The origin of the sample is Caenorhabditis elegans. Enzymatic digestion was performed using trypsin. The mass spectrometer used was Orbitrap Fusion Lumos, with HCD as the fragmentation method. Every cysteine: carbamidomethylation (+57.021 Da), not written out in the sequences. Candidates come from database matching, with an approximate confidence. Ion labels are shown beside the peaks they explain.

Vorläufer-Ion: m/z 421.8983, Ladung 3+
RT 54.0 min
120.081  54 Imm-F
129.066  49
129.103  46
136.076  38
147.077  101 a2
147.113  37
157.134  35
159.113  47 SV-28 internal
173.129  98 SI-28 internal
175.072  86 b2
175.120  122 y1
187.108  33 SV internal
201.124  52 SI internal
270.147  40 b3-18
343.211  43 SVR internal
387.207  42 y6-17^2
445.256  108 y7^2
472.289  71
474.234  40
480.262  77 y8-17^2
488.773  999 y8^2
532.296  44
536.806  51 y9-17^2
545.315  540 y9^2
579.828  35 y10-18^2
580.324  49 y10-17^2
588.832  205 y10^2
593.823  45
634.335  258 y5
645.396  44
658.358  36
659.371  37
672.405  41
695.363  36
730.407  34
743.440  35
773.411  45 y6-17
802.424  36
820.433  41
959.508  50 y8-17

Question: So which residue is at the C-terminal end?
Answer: Residue: arginine (R).

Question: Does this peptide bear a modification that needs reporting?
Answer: The answer is no.

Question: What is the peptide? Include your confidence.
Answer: SSISVRPTFNR 99%

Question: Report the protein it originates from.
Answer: Intermediate filament protein ifa-4 (ifa-4, P90900), residues 8 to 18.

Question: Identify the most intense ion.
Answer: The peak at m/z 488.773 belongs to y8^2, i.e. the last 8 residues (SVRPTFNR), charge 2+.

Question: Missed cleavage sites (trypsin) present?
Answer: The peptide contains none.